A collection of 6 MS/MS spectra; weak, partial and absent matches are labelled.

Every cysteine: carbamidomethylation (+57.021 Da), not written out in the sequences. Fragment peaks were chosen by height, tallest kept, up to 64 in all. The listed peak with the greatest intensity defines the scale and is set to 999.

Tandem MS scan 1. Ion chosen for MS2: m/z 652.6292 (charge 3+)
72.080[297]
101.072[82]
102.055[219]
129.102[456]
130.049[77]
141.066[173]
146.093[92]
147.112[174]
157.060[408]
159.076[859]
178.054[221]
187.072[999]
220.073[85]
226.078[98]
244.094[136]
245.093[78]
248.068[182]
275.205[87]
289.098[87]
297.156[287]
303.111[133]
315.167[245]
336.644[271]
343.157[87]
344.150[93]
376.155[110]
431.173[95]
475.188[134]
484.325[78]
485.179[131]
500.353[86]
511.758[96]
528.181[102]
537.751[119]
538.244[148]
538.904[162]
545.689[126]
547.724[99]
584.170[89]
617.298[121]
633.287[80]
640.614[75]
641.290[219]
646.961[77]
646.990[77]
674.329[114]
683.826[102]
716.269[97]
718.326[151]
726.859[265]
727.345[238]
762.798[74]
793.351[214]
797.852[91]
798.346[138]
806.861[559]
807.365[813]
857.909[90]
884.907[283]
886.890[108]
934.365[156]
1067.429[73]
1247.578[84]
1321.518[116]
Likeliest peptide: GEGVCSTQN(+0.98)SQQCMLKK
Assignment confidence: tentative
Alternative assignments: GEGVCSTQNSQQCMLKK selected as M+1 (doubtful); GEGVCSTQ(+0.98)NSQQCMLKK (doubtful)
From protein: Acrosomal vesicle protein 1 (ACRV1, A0A3Q2I040)
Protein's organism: Equus caballus
Annotated peaks, assuming the first:
72.080[297] V immonium
101.072[82] Q immonium
102.055[219] E immonium
129.102[456] y1-H2O
130.049[77] ?
141.066[173] ?
146.093[92] ?
147.112[174] y1
157.060[408] ?
159.076[859] a2
178.054[221] ?
187.072[999] b2
220.073[85] ?
226.078[98] b3-H2O
244.094[136] b3
245.093[78] ?
248.068[182] ?
275.205[87] y2
289.098[87] ?
297.156[287] ?
303.111[133] ?
315.167[245] a4
336.644[271] ?
343.157[87] b4
344.150[93] ?
376.155[110] ?
431.173[95] ?
475.188[134] ?
484.325[78] ?
485.179[131] b5-H2O
500.353[86] ?
511.758[96] y8 2+
528.181[102] ?
537.751[119] ?
538.244[148] ?
538.904[162] ?
545.689[126] ?
547.724[99] ?
584.170[89] ?
617.298[121] ?
633.287[80] ?
640.614[75] ?
641.290[219] ?
646.961[77] p-NH3 3+
646.990[77] ?
674.329[114] ?
683.826[102] y11 2+
716.269[97] ?
718.326[151] y12-H2O 2+
726.859[265] ?
727.345[238] y12 2+
762.798[74] ?
793.351[214] ?
797.852[91] ?
798.346[138] y13-H2O 2+
806.861[559] ?
807.365[813] y13 2+
857.909[90] ?
884.907[283] ?
886.890[108] ?
934.365[156] b9
1067.429[73] ?
1247.578[84] y10-H2O
1321.518[116] ?

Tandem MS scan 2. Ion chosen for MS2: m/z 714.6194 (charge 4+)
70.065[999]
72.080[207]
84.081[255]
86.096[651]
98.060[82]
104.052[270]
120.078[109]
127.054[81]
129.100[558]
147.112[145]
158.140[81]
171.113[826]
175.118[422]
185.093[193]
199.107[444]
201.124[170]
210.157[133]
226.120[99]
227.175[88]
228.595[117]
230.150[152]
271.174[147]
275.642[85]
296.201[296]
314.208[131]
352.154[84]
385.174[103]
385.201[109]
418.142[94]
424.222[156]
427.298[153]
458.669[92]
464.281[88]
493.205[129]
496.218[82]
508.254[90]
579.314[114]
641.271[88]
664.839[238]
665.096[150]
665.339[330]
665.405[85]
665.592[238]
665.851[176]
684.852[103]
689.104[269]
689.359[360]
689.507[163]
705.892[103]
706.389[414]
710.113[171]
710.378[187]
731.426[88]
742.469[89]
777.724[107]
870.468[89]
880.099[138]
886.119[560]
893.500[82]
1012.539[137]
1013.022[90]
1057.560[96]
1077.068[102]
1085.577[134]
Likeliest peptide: TPPQTCPMASMIKPPTQTRPAAMITK selected as M+1
Assignment confidence: tentative
Annotated peaks:
70.065[999] P immonium
72.080[207] ?
84.081[255] K-NH3 immonium
86.096[651] L/I immonium
98.060[82] ?
104.052[270] M immonium
120.078[109] ?
127.054[81] ?
129.100[558] y1-H2O
147.112[145] y1
158.140[81] ?
171.113[826] a2
175.118[422] ?
185.093[193] ?
199.107[444] b2
201.124[170] ?
210.157[133] ?
226.120[99] ?
227.175[88] ?
228.595[117] ?
230.150[152] y2-H2O
271.174[147] ?
275.642[85] ?
296.201[296] ?
314.208[131] ?
352.154[84] ?
385.174[103] ?
385.201[109] ?
418.142[94] ?
424.222[156] b4
427.298[153] ?
458.669[92] ?
464.281[88] ?
493.205[129] ?
496.218[82] ?
508.254[90] ?
579.314[114] ?
641.271[88] ?
664.839[238] y24 4+
665.096[150] y24 4+ 13C
665.339[330] ?
665.405[85] ?
665.592[238] ?
665.851[176] ?
684.852[103] ?
689.104[269] y25 4+
689.359[360] y25 4+ 13C
689.507[163] ?
705.892[103] ?
706.389[414] y13 2+
710.113[171] p-NH3 4+
710.378[187] ?
731.426[88] ?
742.469[89] ?
777.724[107] ?
870.468[89] ?
880.099[138] ?
886.119[560] y24 3+
893.500[82] ?
1012.539[137] ?
1013.022[90] ?
1057.560[96] ?
1077.068[102] y20-NH3 2+
1085.577[134] y20 2+

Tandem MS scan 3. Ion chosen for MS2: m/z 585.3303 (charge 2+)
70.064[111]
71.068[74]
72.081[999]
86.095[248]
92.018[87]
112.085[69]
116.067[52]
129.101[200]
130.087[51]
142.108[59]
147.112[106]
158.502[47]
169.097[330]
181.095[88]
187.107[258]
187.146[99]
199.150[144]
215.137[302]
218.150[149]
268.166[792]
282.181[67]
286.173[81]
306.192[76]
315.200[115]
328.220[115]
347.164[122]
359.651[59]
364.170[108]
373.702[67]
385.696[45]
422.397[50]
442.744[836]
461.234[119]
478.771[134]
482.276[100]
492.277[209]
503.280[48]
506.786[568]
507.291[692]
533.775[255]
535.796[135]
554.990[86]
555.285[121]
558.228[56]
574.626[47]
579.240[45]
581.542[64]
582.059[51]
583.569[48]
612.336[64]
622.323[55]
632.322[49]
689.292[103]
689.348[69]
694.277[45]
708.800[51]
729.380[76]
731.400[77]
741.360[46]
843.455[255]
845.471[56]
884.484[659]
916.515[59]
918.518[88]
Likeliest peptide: GVPALVDTTPAK selected as M+1
Assignment confidence: leaning
Annotated peaks:
70.064[111] P immonium
71.068[74] ?
72.081[999] V immonium
86.095[248] L/I immonium
92.018[87] ?
112.085[69] ?
116.067[52] ?
129.101[200] a2
130.087[51] y1-NH3
142.108[59] ?
147.112[106] y1
158.502[47] ?
169.097[330] ?
181.095[88] ?
187.107[258] ?
187.146[99] ?
199.150[144] ?
215.137[302] ?
218.150[149] y2
268.166[792] int VPA
282.181[67] int PAL
286.173[81] ?
306.192[76] ?
315.200[115] y3
328.220[115] ?
347.164[122] ?
359.651[59] ?
364.170[108] ?
373.702[67] ?
385.696[45] ?
422.397[50] ?
442.744[836] ?
461.234[119] ?
478.771[134] ?
482.276[100] ?
492.277[209] ?
503.280[48] ?
506.786[568] y10 2+
507.291[692] y10 2+ 13C
533.775[255] ?
535.796[135] ?
554.990[86] ?
555.285[121] ?
558.228[56] ?
574.626[47] ?
579.240[45] ?
581.542[64] ?
582.059[51] ?
583.569[48] ?
612.336[64] ?
622.323[55] ?
632.322[49] y6
689.292[103] ?
689.348[69] ?
694.277[45] ?
708.800[51] ?
729.380[76] ?
731.400[77] y7
741.360[46] ?
843.455[255] ?
845.471[56] ?
884.484[659] ?
916.515[59] ?
918.518[88] ?

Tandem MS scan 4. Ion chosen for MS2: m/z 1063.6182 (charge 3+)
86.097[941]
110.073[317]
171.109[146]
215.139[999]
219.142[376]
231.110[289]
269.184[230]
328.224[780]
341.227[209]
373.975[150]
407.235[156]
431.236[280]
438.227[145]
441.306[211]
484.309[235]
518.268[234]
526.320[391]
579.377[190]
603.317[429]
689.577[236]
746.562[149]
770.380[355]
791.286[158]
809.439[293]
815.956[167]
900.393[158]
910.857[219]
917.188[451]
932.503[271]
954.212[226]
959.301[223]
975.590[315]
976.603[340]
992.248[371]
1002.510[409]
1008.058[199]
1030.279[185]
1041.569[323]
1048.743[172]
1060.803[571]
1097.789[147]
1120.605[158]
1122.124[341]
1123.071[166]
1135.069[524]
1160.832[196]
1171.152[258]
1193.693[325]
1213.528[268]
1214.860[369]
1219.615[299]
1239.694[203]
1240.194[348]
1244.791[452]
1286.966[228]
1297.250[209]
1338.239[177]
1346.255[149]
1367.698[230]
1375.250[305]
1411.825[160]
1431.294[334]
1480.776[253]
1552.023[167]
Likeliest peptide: TLLLGVLHVLDALLVHIEGHLQSLATQQR selected as M+1
Assignment confidence: leaning
Annotated peaks:
86.097[941] L/I immonium
110.073[317] H immonium
171.109[146] ?
215.139[999] b2
219.142[376] ?
231.110[289] ?
269.184[230] ?
328.224[780] b3
341.227[209] ?
373.975[150] ?
407.235[156] ?
431.236[280] y3
438.227[145] ?
441.306[211] b4
484.309[235] ?
518.268[234] ?
526.320[391] ?
579.377[190] b6-H2O
603.317[429] y5
689.577[236] ?
746.562[149] ?
770.380[355] ?
791.286[158] ?
809.439[293] y14 2+
815.956[167] ?
900.393[158] ?
910.857[219] ?
917.188[451] ?
932.503[271] ?
954.212[226] y26 3+
959.301[223] ?
975.590[315] b18 2+
976.603[340] ?
992.248[371] ?
1002.510[409] ?
1008.058[199] ?
1030.279[185] ?
1041.569[323] ?
1048.743[172] ?
1060.803[571] ?
1097.789[147] ?
1120.605[158] ?
1122.124[341] ?
1123.071[166] ?
1135.069[524] ?
1160.832[196] ?
1171.152[258] y21 2+
1193.693[325] ?
1213.528[268] ?
1214.860[369] ?
1219.615[299] ?
1239.694[203] y22 2+
1240.194[348] y22 2+ 13C
1244.791[452] ?
1286.966[228] ?
1297.250[209] ?
1338.239[177] ?
1346.255[149] ?
1367.698[230] y12
1375.250[305] ?
1411.825[160] ?
1431.294[334] ?
1480.776[253] y13
1552.023[167] ?

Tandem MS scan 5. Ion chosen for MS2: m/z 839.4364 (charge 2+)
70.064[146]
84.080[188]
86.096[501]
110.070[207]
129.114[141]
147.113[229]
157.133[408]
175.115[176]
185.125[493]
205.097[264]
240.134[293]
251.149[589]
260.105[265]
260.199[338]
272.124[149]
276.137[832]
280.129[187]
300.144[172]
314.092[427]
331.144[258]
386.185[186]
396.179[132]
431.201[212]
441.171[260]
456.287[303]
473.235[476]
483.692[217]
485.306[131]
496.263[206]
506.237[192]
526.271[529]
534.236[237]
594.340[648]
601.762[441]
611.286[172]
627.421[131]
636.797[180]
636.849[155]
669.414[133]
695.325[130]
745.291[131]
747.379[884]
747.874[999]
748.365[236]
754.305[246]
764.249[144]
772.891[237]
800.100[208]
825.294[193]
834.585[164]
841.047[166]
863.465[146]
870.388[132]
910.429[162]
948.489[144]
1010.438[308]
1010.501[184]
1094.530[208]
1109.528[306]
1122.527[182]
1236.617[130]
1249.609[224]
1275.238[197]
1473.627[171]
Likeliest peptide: ALPFWNEEIAPQIK with a sodium ion in place of a proton (+21.982 Da); the site is not settled
Assignment confidence: tentative
Annotated peaks:
70.064[146] P immonium
84.080[188] K-NH3 immonium
86.096[501] L/I immonium
110.070[207] ?
129.114[141] ?
147.113[229] y1
157.133[408] a2
175.115[176] ?
185.125[493] b2
205.097[264] ?
240.134[293] ?
251.149[589] ?
260.105[265] ?
260.199[338] y2
272.124[149] ?
276.137[832] ?
280.129[187] ?
300.144[172] ?
314.092[427] ?
331.144[258] ?
386.185[186] ?
396.179[132] ?
431.201[212] ?
441.171[260] ?
456.287[303] ?
473.235[476] ?
483.692[217] ?
485.306[131] y4
496.263[206] ?
506.237[192] ?
526.271[529] ?
534.236[237] ?
594.340[648] ?
601.762[441] ?
611.286[172] ?
627.421[131] ?
636.797[180] ?
636.849[155] ?
669.414[133] ?
695.325[130] ?
745.291[131] ?
747.379[884] y12 2+
747.874[999] ?
748.365[236] ?
754.305[246] ?
764.249[144] ?
772.891[237] ?
800.100[208] ?
825.294[193] ?
834.585[164] ?
841.047[166] ?
863.465[146] ?
870.388[132] ?
910.429[162] ?
948.489[144] ?
1010.438[308] ?
1010.501[184] ?
1094.530[208] a9
1109.528[306] ?
1122.527[182] b9
1236.617[130] ?
1249.609[224] y10
1275.238[197] ?
1473.627[171] ?

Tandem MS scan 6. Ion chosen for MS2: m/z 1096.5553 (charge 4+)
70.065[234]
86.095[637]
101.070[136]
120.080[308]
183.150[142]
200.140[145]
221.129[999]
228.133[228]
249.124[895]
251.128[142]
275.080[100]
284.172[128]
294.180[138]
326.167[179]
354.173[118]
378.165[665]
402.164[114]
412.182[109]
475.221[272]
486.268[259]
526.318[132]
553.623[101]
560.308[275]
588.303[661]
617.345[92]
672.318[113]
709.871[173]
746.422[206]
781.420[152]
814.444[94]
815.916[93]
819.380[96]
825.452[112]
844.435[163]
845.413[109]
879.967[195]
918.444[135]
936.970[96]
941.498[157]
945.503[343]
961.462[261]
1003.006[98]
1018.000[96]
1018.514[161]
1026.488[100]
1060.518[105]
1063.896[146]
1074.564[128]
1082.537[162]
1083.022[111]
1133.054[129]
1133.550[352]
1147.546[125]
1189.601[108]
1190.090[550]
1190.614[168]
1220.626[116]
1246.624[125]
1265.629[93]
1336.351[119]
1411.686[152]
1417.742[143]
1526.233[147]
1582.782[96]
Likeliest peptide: TFEPLPFLQFINLGCNLLTELSFGTFQAWHGMQFLHK selected as M+1
Assignment confidence: leaning
Alternative assignments: TFEPLPFLQFIN(+0.98)LGCNLLTELSFGTFQAWHGMQFLHK (doubtful); TFEPLPFLQ(+0.98)FINLGCNLLTELSFGTFQAWHGMQFLHK (doubtful)
From protein: LRRC37A/B like protein 1 C-terminal domain-containing protein (LOC100063851, A0A9L0T5T2)
Protein's organism: Equus caballus
Annotated peaks, assuming the first:
70.065[234] P immonium
86.095[637] L/I immonium
101.070[136] Q immonium
120.080[308] F immonium
183.150[142] ?
200.140[145] int IN-CO
221.129[999] a2
228.133[228] int IN
249.124[895] b2
251.128[142] ?
275.080[100] int CN
284.172[128] y2
294.180[138] ?
326.167[179] ?
354.173[118] ?
378.165[665] b3
402.164[114] ?
412.182[109] ?
475.221[272] b4
486.268[259] int PFLQ
526.318[132] ?
553.623[101] ?
560.308[275] a5
588.303[661] b5
617.345[92] ?
672.318[113] ?
709.871[173] ?
746.422[206] int PFLQFI
781.420[152] ?
814.444[94] ?
815.916[93] y13 2+
819.380[96] ?
825.452[112] ?
844.435[163] ?
845.413[109] ?
879.967[195] ?
918.444[135] ?
936.970[96] ?
941.498[157] ?
945.503[343] b8
961.462[261] y16 2+
1003.006[98] ?
1018.000[96] y17 2+
1018.514[161] ?
1026.488[100] ?
1060.518[105] ?
1063.896[146] ?
1074.564[128] ?
1082.537[162] y18 2+
1083.022[111] ?
1133.054[129] y19 2+
1133.550[352] y19 2+ 13C
1147.546[125] ?
1189.601[108] y20 2+
1190.090[550] ?
1190.614[168] ?
1220.626[116] b10
1246.624[125] ?
1265.629[93] y32 3+
1336.351[119] ?
1411.686[152] y24 2+
1417.742[143] ?
1526.233[147] ?
1582.782[96] ?

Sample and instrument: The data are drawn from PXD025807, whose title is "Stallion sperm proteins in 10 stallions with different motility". Source species: Equus caballus. The digestion used trypsin. Fragmentation technique: CID.